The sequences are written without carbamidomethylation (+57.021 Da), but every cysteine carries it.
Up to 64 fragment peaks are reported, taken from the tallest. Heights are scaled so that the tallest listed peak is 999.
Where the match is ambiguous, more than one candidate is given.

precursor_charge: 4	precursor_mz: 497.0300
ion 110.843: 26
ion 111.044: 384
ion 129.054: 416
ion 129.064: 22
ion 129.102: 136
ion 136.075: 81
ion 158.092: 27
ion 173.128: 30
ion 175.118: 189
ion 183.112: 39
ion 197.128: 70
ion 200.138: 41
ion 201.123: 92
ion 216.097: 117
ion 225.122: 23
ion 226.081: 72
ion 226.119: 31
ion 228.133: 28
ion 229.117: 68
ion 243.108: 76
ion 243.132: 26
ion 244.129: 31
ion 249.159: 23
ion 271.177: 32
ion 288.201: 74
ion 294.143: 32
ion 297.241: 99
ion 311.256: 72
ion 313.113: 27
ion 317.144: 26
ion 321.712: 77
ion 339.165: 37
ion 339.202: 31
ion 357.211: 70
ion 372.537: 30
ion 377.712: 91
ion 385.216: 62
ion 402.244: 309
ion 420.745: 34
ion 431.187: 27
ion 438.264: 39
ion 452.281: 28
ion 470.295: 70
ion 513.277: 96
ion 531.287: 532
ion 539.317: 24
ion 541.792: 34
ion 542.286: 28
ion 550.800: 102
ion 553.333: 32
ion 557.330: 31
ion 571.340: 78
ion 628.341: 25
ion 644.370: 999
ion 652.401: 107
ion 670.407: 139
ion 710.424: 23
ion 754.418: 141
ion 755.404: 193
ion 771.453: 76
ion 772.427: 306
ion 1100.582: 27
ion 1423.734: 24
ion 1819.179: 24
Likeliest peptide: LDKLTVTSQNLQLENLR [0.99]
Calculated monoisotopic mass: 1984.0953 Da | Bond coverage: 13 of 16 | Taxon: Homo sapiens | Observed mass: 1984.091 Da | Order not shown by the fragments: L1-D2, S8-N10
Assigned peaks:
| m/z | ion |
|---|---|
| 158.092 | y1-NH3 |
| 175.118 | y1 |
| 200.138 | internal NL-CO |
| 201.123 | a2 |
| 216.097 | internal SQ |
| 225.122 | internal LE-H2O |
| 228.133 | internal NL |
| 229.117 | b2 |
| 243.108 | internal QN |
| 243.132 | internal LE |
| 244.129 | internal DK |
| 271.177 | y2-NH3 |
| 288.201 | y2 |
| 317.144 | internal TSQ |
| 339.202 | b3-H2O |
| 357.211 | b3 |
| 377.712 | y6-H2O 2+ |
| 385.216 | y3-NH3 |
| 402.244 | y3 |
| 420.745 | b8-H2O 2+ |
| 431.187 | internal TSQN |
| 452.281 | b4-H2O |
| 470.295 | b4 |
| 513.277 | y4-H2O |
| 531.287 | y4 |
| 541.792 | b10-H2O 2+ |
| 542.286 | b10-NH3 2+ |
| 550.800 | b10 2+ |
| 553.333 | b5-H2O |
| 571.340 | b5 |
| 644.370 | y5 |
| 652.401 | b6-H2O |
| 670.407 | b6 |
| 754.418 | y6-H2O |
| 755.404 | y6-NH3 |
| 771.453 | b7 |
| 772.427 | y6 |
| 1100.582 | b10 |

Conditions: Sample species: Homo sapiens. Proteolysis: trypsin. Frag. method: HCD.